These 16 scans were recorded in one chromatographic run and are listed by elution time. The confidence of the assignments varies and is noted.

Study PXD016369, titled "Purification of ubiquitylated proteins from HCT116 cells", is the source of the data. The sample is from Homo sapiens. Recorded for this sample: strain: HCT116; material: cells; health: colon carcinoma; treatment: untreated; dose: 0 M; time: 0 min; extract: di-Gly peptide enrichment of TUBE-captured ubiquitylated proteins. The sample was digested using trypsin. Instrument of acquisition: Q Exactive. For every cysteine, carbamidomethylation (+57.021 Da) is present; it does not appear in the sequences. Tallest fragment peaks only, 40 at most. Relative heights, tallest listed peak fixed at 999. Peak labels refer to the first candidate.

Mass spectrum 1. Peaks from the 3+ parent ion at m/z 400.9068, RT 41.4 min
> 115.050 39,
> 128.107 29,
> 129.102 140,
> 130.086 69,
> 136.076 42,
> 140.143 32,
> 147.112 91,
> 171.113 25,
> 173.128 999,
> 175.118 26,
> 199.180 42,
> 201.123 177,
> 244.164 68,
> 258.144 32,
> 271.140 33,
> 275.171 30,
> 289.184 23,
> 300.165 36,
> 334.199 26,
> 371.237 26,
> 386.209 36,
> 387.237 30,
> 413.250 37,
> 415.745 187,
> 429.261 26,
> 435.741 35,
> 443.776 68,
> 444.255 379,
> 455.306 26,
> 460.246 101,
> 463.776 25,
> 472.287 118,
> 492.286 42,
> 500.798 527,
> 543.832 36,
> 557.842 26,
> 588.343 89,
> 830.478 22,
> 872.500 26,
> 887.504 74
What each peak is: y1-H2O 129.102, y1-NH3 130.086, y1 147.112, internal-IG 171.113, a2 173.128, b2 201.123, y2-NH3 258.144, y2 275.171, internal-GK[+114.0429] 300.165, y8^3 334.199, b6^2 371.237, internal-IGK[+114.0429] 413.250, y6^2 415.745, y7-NH3^2 435.741, y7^2 444.255, y4 460.246, b8^2 463.776, y8-NH3^2 492.286, y8^2 500.798, y5 588.343, y6 830.478, y7 887.504
Peptide matches:
  SLIGK[+114.0429]KGQQK | fairly confident, 95%

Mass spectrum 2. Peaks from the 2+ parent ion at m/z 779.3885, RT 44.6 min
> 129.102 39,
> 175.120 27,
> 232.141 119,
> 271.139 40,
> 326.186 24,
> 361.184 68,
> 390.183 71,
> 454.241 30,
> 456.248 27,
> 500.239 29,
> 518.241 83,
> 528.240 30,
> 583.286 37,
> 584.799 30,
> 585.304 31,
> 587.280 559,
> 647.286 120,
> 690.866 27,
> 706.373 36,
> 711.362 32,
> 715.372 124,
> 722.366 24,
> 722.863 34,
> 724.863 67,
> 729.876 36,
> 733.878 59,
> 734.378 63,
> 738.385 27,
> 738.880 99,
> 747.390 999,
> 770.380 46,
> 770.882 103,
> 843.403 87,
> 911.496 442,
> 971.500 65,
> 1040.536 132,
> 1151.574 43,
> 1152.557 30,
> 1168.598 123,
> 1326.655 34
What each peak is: y1 175.120, y2 232.141, b2-CH4SO 326.186, y3 361.184, b2 390.183, b3-CH4SO 454.241, y8^2 456.248, b3 518.241, b4-CH4SO 583.286, y10^2 584.799, y10^2 M+1 585.304, y5 587.280, b4 647.286, y6 715.372, prec-CH4SO^2 747.390, prec-H2O^2 770.380, prec-NH3^2 770.882, b6 843.403, y8 911.496, b7 971.500, y9 1040.536, y10-NH3 1151.574, y10 1168.598, b10 1326.655
Peptide matches:
  M[+15.9949]K[+114.0429]QEPVKPEEGR | confident, 99%

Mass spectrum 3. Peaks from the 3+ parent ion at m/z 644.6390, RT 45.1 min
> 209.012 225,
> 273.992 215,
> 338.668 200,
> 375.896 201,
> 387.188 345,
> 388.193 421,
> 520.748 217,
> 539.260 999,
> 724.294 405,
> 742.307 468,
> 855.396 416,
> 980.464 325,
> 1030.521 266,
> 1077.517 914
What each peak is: y9^2 539.260, b8-H2O 724.294, b8 742.307, b9 855.396, y8 980.464, y9 1077.517
Peptide matches:
  SHSATNGSIPSSSSK[+114.0429]NEK | tentative, 55%

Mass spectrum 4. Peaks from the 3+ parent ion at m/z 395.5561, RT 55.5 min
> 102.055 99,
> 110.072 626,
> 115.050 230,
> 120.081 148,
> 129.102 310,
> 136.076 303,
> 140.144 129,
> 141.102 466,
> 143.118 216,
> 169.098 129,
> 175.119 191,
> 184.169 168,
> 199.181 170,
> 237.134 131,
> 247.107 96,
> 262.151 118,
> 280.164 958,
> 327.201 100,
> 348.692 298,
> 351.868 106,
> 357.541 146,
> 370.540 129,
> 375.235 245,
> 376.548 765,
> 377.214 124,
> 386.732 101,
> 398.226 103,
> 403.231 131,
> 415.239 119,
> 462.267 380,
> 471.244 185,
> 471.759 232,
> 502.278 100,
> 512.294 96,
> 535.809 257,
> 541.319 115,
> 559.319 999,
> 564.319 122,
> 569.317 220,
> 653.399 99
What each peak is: imm H 110.072, imm F 120.081, y1 175.119, internal-VH 237.134, y2 262.151, y5^2 280.164, y6^2 348.692, y3 375.235, y7^2 398.226, y4 462.267, y8^2 471.759, y5 559.319
Peptide matches:
  K[+114.0429]FVHPSLSR | confident, 99%

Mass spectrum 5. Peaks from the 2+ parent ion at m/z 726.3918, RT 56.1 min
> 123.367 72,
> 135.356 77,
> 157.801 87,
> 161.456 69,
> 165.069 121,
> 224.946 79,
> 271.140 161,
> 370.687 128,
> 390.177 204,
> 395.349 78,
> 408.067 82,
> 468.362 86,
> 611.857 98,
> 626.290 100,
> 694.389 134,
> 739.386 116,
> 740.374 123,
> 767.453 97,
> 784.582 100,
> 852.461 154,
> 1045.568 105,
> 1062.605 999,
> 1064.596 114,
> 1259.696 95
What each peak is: b2 390.177, y5 626.290, prec-CH4SO^2 694.389, y6 739.386, y7 852.461, y9-NH3 1045.568, y9 1062.605
Peptide matches:
  M[+15.9949]K[+114.0429]PILLQGHER | fairly confident, 90%

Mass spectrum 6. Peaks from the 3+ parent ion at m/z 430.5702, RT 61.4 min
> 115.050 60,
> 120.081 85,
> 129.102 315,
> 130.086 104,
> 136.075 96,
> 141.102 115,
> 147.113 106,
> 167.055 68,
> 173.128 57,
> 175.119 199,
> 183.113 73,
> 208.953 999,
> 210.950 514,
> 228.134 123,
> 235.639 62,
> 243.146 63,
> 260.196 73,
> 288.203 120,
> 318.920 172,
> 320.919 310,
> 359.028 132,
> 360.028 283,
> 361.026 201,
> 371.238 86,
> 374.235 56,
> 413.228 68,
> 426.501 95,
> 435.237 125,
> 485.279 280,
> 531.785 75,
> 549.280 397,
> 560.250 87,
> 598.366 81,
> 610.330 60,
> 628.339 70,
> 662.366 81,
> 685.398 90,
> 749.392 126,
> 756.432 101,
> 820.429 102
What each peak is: y1 175.119, b2 228.134, b3^2 235.639, y2 288.203, y3-CH4SO 371.238, y3 435.237, y4-CH4SO 485.279, y8^2 531.785, y4 549.280, y5-CH4SO 598.366, b5-H2O 610.330, b5 628.339, y5 662.366, y6-CH4SO 685.398, y6 749.392, y7-CH4SO 756.432, y7 820.429
Peptide matches:
  LNK[+114.0429]ASINM[+15.9949]LR | confident, 99%

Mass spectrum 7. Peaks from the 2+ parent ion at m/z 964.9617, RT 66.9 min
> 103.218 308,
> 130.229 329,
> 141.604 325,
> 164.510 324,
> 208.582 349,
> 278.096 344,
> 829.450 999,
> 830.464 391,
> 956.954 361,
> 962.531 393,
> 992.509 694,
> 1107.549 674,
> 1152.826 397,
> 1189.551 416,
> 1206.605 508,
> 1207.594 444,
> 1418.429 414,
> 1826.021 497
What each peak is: y7 829.450, y8 992.509, y9 1107.549, y10 1206.605
Peptide matches:
  AGFSGGM[+15.9949]VVDYPNSAK[+114.0429]AK | tentative, 50%
  AGFSGGM[+15.9949]VVDYPNSAKAK[+114.0429] | doubtful, 10%

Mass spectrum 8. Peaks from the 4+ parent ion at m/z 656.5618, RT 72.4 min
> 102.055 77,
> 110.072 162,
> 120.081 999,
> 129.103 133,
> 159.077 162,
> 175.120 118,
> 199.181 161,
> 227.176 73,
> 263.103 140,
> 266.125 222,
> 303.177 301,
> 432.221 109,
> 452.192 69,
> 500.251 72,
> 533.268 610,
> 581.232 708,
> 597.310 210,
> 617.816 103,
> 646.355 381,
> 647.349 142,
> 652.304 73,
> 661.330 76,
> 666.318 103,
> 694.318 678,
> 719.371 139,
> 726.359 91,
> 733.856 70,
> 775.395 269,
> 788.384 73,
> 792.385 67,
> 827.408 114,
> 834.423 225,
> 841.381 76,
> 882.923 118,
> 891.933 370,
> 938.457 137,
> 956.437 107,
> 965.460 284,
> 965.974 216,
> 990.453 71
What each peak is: imm E 102.055, imm H 110.072, imm F 120.081, y1 175.120, internal-FD 263.103, b2 266.125, y2 303.177, y3 432.221, b4 452.192, y4 533.268, b5 581.232, y5 646.355, prec-NH3^4 652.304, a6 666.318, b6 694.318, y10^2 719.371, y6 775.395, y12^2 834.423, b7 841.381, y13-H2O^2 882.923, y13^2 891.933, y7 938.457, y14^2 965.460
Peptide matches:
  HQEGEIFDTEK[+114.0429]EKYEITEQR | tentative, 55%
  HQEGEIFDTEKEK[+114.0429]YEITEQR | tentative, 40%

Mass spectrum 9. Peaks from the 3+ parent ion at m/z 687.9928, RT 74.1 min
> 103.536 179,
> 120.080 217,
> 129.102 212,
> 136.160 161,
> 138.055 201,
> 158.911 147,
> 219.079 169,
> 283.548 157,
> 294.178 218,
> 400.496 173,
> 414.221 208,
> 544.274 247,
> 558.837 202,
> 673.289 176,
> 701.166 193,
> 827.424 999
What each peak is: imm F 120.080, y1-H2O 129.102, b2 219.079, y2 294.178, y7^2 414.221, y4 544.274, y7 827.424
Peptide matches:
  AM[+15.9949]LK[+114.0429]AEETCAPSVSYFK | fairly confident, 90%

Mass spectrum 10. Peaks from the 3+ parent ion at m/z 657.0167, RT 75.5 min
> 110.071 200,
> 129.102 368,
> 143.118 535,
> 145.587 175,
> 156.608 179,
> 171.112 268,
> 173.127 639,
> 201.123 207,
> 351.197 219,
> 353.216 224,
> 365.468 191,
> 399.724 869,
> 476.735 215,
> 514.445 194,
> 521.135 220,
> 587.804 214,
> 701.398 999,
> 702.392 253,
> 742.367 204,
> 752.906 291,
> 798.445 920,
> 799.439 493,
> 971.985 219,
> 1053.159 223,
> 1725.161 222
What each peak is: a2 143.118, b2 171.112, internal-LS-CO 173.127, internal-LS 201.123, y7^2 351.197, b4-H2O 353.216, y8^2 399.724, y7 701.398, y8 798.445
Peptide matches:
  GLSLVDK[+114.0429]ENTPPALSGTR | tentative, 60%

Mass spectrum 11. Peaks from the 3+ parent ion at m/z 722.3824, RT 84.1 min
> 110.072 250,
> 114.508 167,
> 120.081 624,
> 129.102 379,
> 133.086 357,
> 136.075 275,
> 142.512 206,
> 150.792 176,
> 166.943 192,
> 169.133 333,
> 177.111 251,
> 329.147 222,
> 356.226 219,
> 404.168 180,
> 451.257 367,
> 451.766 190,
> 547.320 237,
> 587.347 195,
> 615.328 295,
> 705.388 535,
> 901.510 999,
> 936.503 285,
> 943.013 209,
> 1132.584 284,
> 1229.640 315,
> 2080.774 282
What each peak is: imm F 120.081, internal-PSGS 329.147, b2 356.226, y9^2 451.257, y5 547.320, y13^2 615.328, y7 705.388, y9 901.510, b7 936.503, y12 1132.584, y13 1229.640
Peptide matches:
  LK[+114.0429]TFANFPSGSPVSASTLAR | fairly confident, 90%

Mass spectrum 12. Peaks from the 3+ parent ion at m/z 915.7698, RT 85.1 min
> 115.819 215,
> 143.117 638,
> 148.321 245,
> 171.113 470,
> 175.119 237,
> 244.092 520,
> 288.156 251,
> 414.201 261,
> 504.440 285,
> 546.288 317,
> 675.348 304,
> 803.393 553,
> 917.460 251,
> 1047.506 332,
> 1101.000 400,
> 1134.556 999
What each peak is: a2 143.117, b2 171.113, y1 175.119, internal-EN 244.092, b4 414.201, y4 675.348, y5 803.393, y7 1047.506, y17-H2O^2 1101.000, y8 1134.556
Peptide matches:
  AVENIQINEEDNEISMLQEK[+114.0429]ER | fairly confident, 90%

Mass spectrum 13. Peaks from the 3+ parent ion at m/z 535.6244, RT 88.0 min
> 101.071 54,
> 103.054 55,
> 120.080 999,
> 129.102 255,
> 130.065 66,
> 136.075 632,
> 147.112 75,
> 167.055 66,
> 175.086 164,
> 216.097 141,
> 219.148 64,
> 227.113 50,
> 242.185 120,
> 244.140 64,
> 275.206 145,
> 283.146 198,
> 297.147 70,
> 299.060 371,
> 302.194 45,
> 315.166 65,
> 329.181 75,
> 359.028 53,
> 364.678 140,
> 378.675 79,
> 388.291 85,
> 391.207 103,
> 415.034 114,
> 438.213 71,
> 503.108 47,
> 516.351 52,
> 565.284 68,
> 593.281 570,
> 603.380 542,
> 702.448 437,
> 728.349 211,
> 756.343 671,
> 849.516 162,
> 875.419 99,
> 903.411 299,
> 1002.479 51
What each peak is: imm Q 101.071, y1-H2O 129.102, y1 147.112, y2 275.206, y3 388.291, b6^2 438.213, y4 516.351, b6 875.419
Peptide matches:
  DK[+114.0429]LKM[+15.9949]EVDQLKK | leaning, 70%
  DKLK[+114.0429]M[+15.9949]EVDQLKK | doubtful, 20%

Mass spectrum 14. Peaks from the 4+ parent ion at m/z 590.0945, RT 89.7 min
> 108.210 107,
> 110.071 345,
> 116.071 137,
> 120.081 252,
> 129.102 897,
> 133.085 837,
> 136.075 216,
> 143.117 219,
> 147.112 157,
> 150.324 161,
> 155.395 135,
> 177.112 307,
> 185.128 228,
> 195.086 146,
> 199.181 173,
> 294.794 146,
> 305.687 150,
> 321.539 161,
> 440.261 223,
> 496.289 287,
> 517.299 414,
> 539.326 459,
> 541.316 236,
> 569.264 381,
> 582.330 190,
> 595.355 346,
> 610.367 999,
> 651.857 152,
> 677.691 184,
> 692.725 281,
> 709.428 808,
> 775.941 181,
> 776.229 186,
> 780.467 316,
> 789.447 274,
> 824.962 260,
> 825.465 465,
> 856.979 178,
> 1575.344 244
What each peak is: imm H 110.071, imm F 120.081, y1-H2O 129.102, y1 147.112, y6^2 305.687, y4 440.261, y5 539.326, y6 610.367, y7 709.428, y8 780.467, b13^2 789.447, b14^2 824.962, b14^2 M+1 825.465
Peptide matches:
  STIKFQMKKVLCLAVAVGHVK | fairly confident, 90%

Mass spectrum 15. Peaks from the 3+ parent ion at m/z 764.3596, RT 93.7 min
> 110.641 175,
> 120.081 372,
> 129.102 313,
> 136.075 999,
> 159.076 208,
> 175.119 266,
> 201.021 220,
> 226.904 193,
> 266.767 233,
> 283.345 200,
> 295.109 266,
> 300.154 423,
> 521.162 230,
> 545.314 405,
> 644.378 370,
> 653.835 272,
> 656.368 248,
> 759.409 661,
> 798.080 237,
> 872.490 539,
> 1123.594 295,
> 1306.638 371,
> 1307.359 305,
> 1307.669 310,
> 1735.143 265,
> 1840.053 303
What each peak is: imm F 120.081, imm Y 136.075, a2 159.076, y1 175.119, internal-FM[+15.9949] 295.109, b3 300.154, y3 545.314, y4 644.378, y10^2 653.835, y5 759.409, y6 872.490
Peptide matches:
  ADIFM[+15.9949]FDEPSSYLDVK[+114.0429]QR | fairly confident, 90%

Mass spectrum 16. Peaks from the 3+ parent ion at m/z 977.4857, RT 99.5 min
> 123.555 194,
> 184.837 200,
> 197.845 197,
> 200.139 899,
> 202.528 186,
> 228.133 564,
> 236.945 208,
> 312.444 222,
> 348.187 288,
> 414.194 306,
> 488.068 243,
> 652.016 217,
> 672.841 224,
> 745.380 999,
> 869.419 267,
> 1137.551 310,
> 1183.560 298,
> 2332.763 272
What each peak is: a2 200.139, b2 228.133, y2 348.187, b4 414.194, y6 745.380, b8-H2O 869.419
Peptide matches:
  NIADLMTQAGVEELESENKIPATQK[+114.0429]S | tentative, 60%